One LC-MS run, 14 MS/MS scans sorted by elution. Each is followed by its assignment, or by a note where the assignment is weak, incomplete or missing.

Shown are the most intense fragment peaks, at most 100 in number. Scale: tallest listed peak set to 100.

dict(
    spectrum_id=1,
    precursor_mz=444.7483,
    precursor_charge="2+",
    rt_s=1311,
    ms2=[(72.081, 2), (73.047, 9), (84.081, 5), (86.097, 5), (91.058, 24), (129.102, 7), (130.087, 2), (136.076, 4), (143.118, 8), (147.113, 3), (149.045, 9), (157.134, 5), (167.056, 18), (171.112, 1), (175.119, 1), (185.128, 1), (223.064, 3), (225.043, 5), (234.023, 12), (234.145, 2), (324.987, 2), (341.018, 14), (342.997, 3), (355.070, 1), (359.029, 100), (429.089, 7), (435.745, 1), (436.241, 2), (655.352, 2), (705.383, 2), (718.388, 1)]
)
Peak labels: 72.081: V immonium; 84.081: K-NH3 immonium; 86.097: L/I immonium; 129.102: y1-H2O; 130.087: y1-NH3; 143.118: a2; 147.113: y1; 171.112: b2; 234.145: y2; 435.745: precursor-H2O++; 436.241: precursor-NH3++; 655.352: b6; 718.388: y6
Proposed peptides:
* GIDRVNSK (confidence 90%)
Modified residues: none; Matched intensity: 15%

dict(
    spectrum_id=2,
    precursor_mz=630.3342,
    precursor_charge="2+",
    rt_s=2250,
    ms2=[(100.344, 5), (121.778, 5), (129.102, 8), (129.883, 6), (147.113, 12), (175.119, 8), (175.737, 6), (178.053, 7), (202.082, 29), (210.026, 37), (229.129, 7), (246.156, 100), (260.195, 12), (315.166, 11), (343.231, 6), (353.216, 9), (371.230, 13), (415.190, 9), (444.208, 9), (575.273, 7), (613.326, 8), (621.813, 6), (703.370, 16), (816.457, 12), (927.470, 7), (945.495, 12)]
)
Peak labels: 129.102: y1-H2O; 147.113: y1; 202.082: b2; 315.166: b3; 353.216: internal EIK-H2O; 371.230: internal EIK; 444.208: b4; 575.273: y5; 621.813: precursor-NH3++; 703.370: y6; 816.457: y7; 945.495: y8
Proposed peptides:
* SNLEIKQGENK (confidence 99%)
Modified residues: none; Matched intensity: 39%

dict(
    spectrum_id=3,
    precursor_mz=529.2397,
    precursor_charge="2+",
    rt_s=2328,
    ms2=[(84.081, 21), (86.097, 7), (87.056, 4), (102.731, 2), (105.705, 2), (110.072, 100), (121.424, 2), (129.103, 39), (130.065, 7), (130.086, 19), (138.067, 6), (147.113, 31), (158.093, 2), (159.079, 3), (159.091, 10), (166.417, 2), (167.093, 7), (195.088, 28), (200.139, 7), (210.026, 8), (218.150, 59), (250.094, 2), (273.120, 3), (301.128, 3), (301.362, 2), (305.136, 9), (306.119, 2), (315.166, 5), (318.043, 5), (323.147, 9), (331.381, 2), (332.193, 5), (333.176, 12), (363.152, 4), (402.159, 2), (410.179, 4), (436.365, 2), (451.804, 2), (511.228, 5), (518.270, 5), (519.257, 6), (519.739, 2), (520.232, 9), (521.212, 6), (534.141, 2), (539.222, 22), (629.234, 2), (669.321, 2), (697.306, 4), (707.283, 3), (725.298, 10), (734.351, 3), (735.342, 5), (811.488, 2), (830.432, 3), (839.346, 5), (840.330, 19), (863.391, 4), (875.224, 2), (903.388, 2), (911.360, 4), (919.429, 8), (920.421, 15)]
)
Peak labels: 84.081: K-NH3 immonium; 110.072: H immonium; 129.103: y1-H2O; 130.086: y1-NH3; 147.113: y1; 159.091: W immonium; 200.139: y2-H2O; 218.150: y2; 315.166: y3-H2O; 333.176: y3; 363.152: b6++; 520.232: precursor-H2O++; 697.306: a6; 707.283: b6-H2O; 725.298: b6; 840.330: b7; 911.360: b8
Proposed peptides:
* WAQDHSDAK (confidence 80%)
Further peaks fit a co-eluting peptide: HGQSEWNAK, charge 2, m/z 528.75; its peaks: 195.088: b2; 323.147: b3; 332.193: y3; 410.179: b4; 518.270: y4; 539.222: b5; 839.346: b7; 919.429: y8

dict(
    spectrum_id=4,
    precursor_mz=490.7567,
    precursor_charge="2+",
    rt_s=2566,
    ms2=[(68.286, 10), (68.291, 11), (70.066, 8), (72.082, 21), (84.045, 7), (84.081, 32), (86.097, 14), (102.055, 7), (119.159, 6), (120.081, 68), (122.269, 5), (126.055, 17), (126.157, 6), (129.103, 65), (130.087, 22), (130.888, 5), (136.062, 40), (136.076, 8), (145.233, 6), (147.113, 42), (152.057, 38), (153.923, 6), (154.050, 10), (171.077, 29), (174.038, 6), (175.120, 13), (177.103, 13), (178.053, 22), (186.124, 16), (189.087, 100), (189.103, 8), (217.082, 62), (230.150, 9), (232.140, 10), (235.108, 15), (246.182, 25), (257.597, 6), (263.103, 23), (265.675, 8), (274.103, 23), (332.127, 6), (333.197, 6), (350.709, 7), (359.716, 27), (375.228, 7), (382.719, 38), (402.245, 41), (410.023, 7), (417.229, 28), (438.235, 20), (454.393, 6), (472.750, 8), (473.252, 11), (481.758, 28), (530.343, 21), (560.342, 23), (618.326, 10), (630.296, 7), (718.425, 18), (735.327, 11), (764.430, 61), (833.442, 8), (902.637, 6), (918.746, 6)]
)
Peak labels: 72.082: V immonium; 84.045: E-H2O immonium; 84.081: K-NH3 immonium; 102.055: E immonium; 120.081: F immonium; 129.103: y1-H2O; 130.087: y1-NH3; 147.113: y1; 186.124: internal GK; 189.087: a2; 217.082: b2; 246.182: y2; 274.103: b3; 375.228: y3; 382.719: y7++; 438.235: y8-H2O++; 481.758: precursor-H2O++; 560.342: y5; 735.327: b7; 764.430: y7
Proposed peptides:
* SEGFGKEVK (confidence 99%)
Modified residues: none; Matched intensity: 54%

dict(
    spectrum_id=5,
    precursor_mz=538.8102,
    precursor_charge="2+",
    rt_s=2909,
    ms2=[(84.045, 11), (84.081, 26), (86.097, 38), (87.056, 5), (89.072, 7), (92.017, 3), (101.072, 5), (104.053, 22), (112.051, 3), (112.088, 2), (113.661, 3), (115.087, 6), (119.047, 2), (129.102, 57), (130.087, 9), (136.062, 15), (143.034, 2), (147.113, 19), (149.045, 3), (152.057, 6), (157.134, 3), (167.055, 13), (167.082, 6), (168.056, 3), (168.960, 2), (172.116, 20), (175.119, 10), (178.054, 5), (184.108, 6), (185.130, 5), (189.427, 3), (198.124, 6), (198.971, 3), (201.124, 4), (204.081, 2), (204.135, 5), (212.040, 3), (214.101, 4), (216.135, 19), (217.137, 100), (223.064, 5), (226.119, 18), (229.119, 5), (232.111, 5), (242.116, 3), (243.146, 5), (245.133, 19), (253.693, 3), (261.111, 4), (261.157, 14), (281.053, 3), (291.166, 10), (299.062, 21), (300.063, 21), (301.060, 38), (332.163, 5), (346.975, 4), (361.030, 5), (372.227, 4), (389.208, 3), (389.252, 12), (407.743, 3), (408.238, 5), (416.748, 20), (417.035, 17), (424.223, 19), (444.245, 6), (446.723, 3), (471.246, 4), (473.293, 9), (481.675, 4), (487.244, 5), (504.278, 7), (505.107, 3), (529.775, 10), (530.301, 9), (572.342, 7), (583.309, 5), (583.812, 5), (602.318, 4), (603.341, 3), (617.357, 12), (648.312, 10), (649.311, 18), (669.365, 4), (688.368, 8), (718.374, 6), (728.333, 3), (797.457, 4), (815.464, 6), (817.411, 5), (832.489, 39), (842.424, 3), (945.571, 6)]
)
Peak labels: 84.081: K-NH3 immonium; 86.097: L/I immonium; 87.056: N immonium; 104.053: M immonium; 129.102: y1-H2O; 130.087: y1-NH3; 147.113: y1; 217.137: a2; 243.146: y2-H2O; 245.133: b2; 261.157: y2; 332.163: b3; 372.227: y3-NH3; 389.252: y3; 407.743: y7-H2O++; 408.238: y7-NH3++; 416.748: y7++; 444.245: internal SKID; 473.293: y8++; 487.244: y4-NH3; 504.278: y4; 530.301: precursor-NH3++; 617.357: y5; 688.368: b6; 815.464: y7-NH3; 832.489: y7; 945.571: y8
Proposed peptides:
* MISKIDKNK (confidence 99%)
Modified residues: none; Matched intensity: 50%

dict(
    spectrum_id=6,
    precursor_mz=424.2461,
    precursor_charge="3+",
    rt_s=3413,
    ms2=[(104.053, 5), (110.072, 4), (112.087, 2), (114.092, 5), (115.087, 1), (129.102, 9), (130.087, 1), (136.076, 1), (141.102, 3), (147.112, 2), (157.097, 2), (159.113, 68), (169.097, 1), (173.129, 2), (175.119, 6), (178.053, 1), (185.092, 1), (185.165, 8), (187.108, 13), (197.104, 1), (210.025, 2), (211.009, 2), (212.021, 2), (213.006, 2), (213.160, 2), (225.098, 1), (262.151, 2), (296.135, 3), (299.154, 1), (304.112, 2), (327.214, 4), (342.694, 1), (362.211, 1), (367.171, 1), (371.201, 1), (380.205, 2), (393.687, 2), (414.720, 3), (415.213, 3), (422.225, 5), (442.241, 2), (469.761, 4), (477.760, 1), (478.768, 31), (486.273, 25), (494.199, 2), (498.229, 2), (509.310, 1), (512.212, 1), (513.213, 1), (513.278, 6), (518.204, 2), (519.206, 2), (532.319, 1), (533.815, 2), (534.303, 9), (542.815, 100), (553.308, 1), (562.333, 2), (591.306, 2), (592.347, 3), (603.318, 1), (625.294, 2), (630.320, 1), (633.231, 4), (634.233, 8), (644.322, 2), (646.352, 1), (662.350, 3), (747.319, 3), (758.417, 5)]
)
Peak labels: 112.087: R-NH3 immonium; 129.102: y1-H2O; 130.087: y1-NH3; 147.112: y1; 159.113: a2; 169.097: b2-H2O; 185.165: internal VI-CO; 187.108: b2; 213.160: internal VI; 327.214: internal IGR; 362.211: y9+++; 371.201: y6-NH3++; 477.760: y8-NH3++; 486.273: y8++; 532.319: y4; 533.815: y9-H2O++; 534.303: y9-NH3++; 542.815: y9++; 592.347: y10++; 758.417: y6
Proposed peptides:
* SVIGRPETQRK (confidence 99%)
Modified residues: none; Matched intensity: 63%
Further peaks fit a co-eluting peptide: GTHSELMASHAK, charge 3, m/z 423.54; its peaks: 296.135: b3; 442.241: y4; 512.212: b5; 513.278: y5; 625.294: b6; 644.322: y6

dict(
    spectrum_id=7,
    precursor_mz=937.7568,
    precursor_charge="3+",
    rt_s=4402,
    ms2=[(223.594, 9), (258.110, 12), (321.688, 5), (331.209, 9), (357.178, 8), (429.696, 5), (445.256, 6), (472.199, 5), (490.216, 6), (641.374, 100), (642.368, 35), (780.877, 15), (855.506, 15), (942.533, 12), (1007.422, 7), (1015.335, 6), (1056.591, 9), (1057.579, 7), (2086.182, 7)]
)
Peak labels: 258.110: b3-H2O; 331.209: y3; 357.178: b4-H2O; 445.256: y4; 472.199: b5-H2O; 490.216: b5; 641.374: y6; 855.506: y8; 942.533: y9; 1007.422: b10; 1056.591: y10
Proposed peptides:
* STSVDTSSNQSSEDNSENSTIPVNGVR (confidence 90%)
Modified residues: none; Matched intensity: 68%

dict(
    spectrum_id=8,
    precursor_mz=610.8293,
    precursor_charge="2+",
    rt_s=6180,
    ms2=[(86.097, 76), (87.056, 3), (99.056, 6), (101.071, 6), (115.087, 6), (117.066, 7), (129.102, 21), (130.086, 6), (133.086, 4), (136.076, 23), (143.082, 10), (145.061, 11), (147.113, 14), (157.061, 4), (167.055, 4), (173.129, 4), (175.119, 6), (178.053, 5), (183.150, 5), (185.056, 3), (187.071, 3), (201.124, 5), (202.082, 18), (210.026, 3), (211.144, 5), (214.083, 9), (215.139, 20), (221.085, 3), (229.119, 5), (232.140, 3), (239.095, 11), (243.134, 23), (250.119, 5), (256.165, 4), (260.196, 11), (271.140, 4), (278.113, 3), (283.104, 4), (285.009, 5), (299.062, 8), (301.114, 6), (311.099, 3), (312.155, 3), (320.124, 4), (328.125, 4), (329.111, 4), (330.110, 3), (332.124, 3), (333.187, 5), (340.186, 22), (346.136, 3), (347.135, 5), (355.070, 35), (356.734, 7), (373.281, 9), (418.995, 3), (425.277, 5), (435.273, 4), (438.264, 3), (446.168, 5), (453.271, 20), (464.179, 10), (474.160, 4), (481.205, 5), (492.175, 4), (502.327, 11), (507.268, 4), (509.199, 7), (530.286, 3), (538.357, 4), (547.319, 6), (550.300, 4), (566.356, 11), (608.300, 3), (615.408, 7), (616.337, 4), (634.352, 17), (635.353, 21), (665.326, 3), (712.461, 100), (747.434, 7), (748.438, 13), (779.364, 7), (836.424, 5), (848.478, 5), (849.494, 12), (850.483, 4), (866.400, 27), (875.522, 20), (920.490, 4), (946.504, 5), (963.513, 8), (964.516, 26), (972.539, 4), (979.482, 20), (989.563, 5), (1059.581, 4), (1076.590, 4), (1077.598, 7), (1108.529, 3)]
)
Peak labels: 86.097: L/I immonium; 87.056: N immonium; 117.066: a2; 129.102: y1-H2O; 130.086: y1-NH3; 136.076: Y immonium; 145.061: b2; 147.113: y1; 214.083: b3-H2O; 260.196: y2; 328.125: b4-H2O; 329.111: b4-NH3; 340.186: internal PIE; 346.136: b4; 356.734: y6++; 373.281: y3; 438.264: y7++; 453.271: internal PIEI; 481.205: a5; 492.175: b5-NH3; 502.327: y4; 509.199: b5; 530.286: y9-NH3++; 566.356: internal PIEIL; 615.408: y5; 712.461: y6; 875.522: y7; 972.539: y8-NH3; 989.563: y8; 1059.581: y9-NH3; 1076.590: y9
Proposed peptides:
* GSSNYPIEILK (confidence 99%)
Modified residues: none; Matched intensity: 46%
Further peaks fit a co-eluting peptide: AAIDTLSTLTGR, charge 2, m/z 609.84; its peaks: 143.082: b2; 175.119: y1; 232.140: y2; 256.165: b3; 333.187: y3; 547.319: y5; 634.352: y6; 747.434: y7; 848.478: y8; 963.513: y9

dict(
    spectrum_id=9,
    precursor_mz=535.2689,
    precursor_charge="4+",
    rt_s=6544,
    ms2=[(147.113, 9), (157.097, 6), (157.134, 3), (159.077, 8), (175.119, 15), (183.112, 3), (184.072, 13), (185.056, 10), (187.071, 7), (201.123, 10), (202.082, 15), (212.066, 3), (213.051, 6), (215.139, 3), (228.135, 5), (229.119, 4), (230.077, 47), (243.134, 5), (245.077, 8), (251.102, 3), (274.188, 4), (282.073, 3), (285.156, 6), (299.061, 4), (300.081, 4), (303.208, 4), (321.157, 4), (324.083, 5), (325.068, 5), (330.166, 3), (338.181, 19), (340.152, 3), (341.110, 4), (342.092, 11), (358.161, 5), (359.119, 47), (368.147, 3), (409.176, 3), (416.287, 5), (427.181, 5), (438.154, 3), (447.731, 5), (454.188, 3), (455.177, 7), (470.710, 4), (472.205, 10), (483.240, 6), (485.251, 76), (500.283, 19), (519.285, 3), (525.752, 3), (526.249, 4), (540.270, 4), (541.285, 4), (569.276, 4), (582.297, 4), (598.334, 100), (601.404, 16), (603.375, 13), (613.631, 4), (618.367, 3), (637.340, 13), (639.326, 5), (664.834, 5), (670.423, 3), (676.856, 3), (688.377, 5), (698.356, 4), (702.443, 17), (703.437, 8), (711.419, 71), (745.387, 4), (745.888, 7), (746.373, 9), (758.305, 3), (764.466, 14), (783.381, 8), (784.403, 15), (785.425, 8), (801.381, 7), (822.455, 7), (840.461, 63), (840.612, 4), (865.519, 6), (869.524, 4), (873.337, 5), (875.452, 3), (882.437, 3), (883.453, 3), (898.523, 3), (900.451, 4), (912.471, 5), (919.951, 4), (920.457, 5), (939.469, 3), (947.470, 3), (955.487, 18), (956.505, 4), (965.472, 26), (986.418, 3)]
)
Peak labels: 147.113: y1; 159.077: a2; 187.071: b2; 416.287: y4; 601.404: y6; 613.631: y17+++; 676.856: y13++; 745.387: y14++; 745.888: y14++ M+1; 764.466: y7; 865.519: y8; 919.951: y17++; 920.457: y17++ M+1; 986.418: b9
Proposed peptides:
* ADIDYAHAEADTTYGKLGVK (confidence 90%)
Modified residues: none; Matched intensity: 9%

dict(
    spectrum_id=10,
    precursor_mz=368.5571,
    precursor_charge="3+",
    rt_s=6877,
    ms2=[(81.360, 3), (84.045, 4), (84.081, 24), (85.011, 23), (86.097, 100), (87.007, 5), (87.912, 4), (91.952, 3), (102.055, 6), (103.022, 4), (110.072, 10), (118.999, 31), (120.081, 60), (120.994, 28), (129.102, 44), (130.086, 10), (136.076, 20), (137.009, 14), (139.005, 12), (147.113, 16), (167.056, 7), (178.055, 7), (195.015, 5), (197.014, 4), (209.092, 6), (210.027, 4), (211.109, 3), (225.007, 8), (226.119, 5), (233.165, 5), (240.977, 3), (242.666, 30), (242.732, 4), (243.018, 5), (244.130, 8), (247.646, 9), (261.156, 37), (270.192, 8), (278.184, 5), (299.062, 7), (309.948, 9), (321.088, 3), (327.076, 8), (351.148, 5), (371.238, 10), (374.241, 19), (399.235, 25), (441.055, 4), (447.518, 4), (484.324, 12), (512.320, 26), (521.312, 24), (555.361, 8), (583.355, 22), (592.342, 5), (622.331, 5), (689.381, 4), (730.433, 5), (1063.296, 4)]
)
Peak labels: 84.045: E-H2O immonium; 84.081: K-NH3 immonium; 86.097: L/I immonium; 102.055: E immonium; 120.081: F immonium; 129.102: y1-H2O; 130.086: y1-NH3; 147.113: y1; 244.130: y2-NH3; 261.156: y2; 270.192: b2; 371.238: a3; 374.241: y3; 399.235: b3; 484.324: a4; 512.320: b4; 521.312: y4; 555.361: a5; 583.355: b5; 592.342: y5; 730.433: b6
Proposed peptides:
* IRELAFLNK (confidence 99%)
Modified residues: none; Matched intensity: 60%

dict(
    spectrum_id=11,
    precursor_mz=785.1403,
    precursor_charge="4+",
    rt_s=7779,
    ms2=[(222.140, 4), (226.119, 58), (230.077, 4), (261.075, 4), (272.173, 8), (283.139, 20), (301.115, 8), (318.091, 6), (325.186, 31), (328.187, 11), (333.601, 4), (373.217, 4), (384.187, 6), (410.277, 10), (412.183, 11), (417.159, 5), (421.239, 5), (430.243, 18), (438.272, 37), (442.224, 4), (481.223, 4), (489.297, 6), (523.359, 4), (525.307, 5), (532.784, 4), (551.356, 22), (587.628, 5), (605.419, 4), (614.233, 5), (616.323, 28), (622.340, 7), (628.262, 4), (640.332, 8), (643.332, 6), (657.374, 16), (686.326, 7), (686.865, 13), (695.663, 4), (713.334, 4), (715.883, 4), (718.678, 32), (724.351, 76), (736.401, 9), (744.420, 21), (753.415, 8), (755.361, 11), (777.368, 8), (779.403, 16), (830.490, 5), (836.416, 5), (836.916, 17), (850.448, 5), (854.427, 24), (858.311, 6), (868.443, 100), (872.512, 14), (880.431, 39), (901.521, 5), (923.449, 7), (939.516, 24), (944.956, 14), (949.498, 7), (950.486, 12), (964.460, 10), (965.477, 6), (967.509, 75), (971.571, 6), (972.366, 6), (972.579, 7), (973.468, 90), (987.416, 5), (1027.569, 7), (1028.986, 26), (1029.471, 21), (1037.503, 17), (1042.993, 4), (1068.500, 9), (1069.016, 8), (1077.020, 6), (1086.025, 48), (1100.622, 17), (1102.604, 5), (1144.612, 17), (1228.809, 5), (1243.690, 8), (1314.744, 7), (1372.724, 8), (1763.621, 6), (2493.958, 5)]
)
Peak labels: 226.119: internal PQ; 230.077: internal DN; 272.173: y2; 283.139: internal PQG; 318.091: internal SDD; 325.186: b3; 328.187: internal VEV; 373.217: y3; 410.277: a4; 412.183: internal PQGE; 417.159: internal SDDV; 421.239: b4-NH3; 430.243: y4; 438.272: b4; 523.359: a5; 525.307: internal PNLIS; 551.356: b5; 616.323: y5; 640.332: internal PNLISD; 657.374: y11++; 724.351: y19+++; 736.401: b7-NH3; 744.420: y6; 753.415: b7; 779.403: y13++; 836.916: y14++; 868.443: b8; 872.512: y7; 880.431: y15++; 939.516: a9; 944.956: y16++; 949.498: b9-H2O; 950.486: b9-NH3; 964.460: y17-H2O++; 967.509: b9; 971.571: y8; 972.579: y8 M+1; 973.468: y17++; 1028.986: y18-NH3++; 1037.503: y18++; 1077.020: y19-H2O++; 1086.025: y19++; 1100.622: y9
Proposed peptides:
* IPNLISDDVPQGESDEDNVEVKKWGTPR (confidence 98%)
Modified residues: none; Matched intensity: 74%

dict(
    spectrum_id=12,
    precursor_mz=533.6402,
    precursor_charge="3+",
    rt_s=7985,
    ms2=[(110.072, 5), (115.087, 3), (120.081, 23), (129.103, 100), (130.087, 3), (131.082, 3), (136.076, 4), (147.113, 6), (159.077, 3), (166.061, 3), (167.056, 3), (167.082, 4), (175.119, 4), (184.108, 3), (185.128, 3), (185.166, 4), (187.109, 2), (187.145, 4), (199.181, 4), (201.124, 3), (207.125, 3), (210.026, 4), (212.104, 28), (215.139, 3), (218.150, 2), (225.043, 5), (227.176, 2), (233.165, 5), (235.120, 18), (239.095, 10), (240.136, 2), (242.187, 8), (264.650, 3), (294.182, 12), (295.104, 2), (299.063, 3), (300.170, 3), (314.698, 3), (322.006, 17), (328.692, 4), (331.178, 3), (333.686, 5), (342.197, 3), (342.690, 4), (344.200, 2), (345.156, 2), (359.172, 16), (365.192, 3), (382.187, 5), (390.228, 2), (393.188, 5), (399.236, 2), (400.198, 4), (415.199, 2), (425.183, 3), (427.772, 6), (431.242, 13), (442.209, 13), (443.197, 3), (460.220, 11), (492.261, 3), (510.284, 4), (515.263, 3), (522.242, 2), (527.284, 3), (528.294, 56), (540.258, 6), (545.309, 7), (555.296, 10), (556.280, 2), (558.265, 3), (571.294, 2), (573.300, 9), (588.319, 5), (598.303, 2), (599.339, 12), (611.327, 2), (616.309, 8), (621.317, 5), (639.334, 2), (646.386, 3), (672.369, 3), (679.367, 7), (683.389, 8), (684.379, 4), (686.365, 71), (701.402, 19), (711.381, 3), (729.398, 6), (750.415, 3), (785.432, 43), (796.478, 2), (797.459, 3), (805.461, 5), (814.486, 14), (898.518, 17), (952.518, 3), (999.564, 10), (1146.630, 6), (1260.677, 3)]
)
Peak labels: 110.072: H immonium; 120.081: F immonium; 129.103: y1-H2O; 130.087: y1-NH3; 131.082: internal SA-CO; 147.113: y1; 159.077: internal SA; 184.108: internal PN-CO; 187.109: internal VS; 187.145: internal TI-CO; 207.125: internal PH-CO; 212.104: internal PN; 215.139: internal TI; 235.120: internal PH; 242.187: b2; 264.650: y4++; 294.182: y2; 300.170: y5++; 342.197: b6-H2O++; 342.690: b6-NH3++; 359.172: internal PNF; 382.187: internal PHF; 393.188: internal SAPH; 399.236: b7-NH3++; 431.242: y3; 460.220: internal PNFT; 510.284: y4-H2O; 528.294: y4; 672.369: internal PNFTIV; 679.367: y12++; 683.389: b6-H2O; 684.379: b6-NH3; 686.365: y6; 701.402: b6; 785.432: y7; 796.478: b7-H2O; 797.459: b7-NH3; 814.486: b7; 898.518: y8; 999.564: y9; 1146.630: y10; 1260.677: y11
Proposed peptides:
* IKPNFTIVSAPHFK (confidence 99%)
Modified residues: none; Matched intensity: 69%

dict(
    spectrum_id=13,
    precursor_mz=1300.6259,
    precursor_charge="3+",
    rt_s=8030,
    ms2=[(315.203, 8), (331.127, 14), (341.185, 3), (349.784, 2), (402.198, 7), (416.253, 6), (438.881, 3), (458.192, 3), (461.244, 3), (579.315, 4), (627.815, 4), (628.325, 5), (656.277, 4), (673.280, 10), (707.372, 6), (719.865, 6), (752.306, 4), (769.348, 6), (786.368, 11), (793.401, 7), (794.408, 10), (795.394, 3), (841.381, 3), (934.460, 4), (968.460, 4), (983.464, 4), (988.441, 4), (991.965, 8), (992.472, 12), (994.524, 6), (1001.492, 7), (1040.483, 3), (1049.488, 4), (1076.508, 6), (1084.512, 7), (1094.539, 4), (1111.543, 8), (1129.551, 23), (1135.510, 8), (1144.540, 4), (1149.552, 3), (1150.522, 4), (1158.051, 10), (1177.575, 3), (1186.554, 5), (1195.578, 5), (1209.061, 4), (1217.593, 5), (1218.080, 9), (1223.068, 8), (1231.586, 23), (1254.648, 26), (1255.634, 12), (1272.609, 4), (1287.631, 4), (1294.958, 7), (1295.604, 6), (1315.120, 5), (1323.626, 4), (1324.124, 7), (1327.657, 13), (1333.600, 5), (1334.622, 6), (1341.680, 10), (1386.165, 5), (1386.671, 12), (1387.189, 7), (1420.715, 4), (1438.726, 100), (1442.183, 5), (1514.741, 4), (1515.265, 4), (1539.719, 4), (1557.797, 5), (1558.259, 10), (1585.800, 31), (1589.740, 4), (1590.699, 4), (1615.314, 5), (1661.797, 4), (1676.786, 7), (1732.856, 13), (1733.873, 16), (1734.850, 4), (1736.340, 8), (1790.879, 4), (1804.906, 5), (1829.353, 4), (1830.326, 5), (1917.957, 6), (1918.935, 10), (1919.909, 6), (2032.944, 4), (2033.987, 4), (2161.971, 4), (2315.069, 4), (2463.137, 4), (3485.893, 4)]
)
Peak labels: 315.203: y3; 331.127: b3; 341.185: internal PDK; 416.253: y4; 458.192: internal DVNE; 461.244: internal PYSL; 579.315: y5; 627.815: y11++; 673.280: b6; 707.372: y6; 719.865: y13++; 769.348: b7-NH3; 786.368: b7; 793.401: y14++; 794.408: y7; 934.460: b17++; 983.464: b9-H2O; 991.965: b18++; 992.472: b18++ M+1; 994.524: y9; 1001.492: b9; 1040.483: b19-NH3++; 1084.512: b20++; 1111.543: b10-H2O; 1129.551: b10; 1149.552: b21-NH3++; 1158.051: b21++; 1223.068: b22-NH3++; 1231.586: b22++; 1254.648: y11; 1294.958: precursor-NH3+++; 1315.120: b24-NH3++; 1323.626: b24++; 1324.124: b24++ M+1; 1327.657: b12; 1341.680: y12; 1386.165: y25++; 1386.671: y25++ M+1; 1420.715: y13-H2O; 1438.726: y13; 1539.719: b14; 1585.800: y14; 1732.856: y15; 1733.873: y15 M+1; 1917.957: y17; 2032.944: y18; 2315.069: b21
Proposed peptides:
* SQDVNELSKQPTPDKAEDNAFFPSPYSLSQYTAPK (confidence 99%)
Modified residues: none; Matched intensity: 66%

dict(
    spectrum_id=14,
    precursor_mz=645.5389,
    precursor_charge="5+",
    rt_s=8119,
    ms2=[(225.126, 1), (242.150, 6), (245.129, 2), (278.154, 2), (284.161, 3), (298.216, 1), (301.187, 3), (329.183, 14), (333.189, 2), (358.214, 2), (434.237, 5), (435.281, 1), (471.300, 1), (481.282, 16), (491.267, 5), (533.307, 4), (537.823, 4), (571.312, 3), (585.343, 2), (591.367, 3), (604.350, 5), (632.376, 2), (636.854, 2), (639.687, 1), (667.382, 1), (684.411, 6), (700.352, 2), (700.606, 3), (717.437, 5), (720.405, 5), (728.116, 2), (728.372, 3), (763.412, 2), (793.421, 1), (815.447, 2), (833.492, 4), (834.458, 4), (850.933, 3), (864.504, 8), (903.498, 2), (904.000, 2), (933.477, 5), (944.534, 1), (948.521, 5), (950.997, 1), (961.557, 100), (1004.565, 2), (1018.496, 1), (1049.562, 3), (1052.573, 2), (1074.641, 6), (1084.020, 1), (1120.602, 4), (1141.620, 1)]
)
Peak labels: 298.216: b3; 333.189: y3; 434.237: y4; 533.307: y5; 571.312: y11++; 632.376: y6; 763.412: y7; 793.421: y15++; 834.458: y8; 850.933: y16++; 933.477: y27+++; 950.997: y18++; 1004.565: y10; 1141.620: y11
Proposed peptides:
* AIIQPGGSIKDQDSIDMANKHGIAMVVTGTR (confidence 90%)
Modified residues: none; Matched intensity: 13%

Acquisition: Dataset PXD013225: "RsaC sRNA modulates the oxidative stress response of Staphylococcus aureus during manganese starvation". The material is from Staphylococcus aureus. Cytoplasmic protein extracts from cells grown 6 h, trypsin digestion, label-free spectral count nanoLC-MS/MS (TripleTOF 5600 or Q Exactive), in triplicate. Recorded for this sample: material: cytoplasmic proteins; method: label-free nanoLC-MS/MS. The proteins were cleaved with trypsin.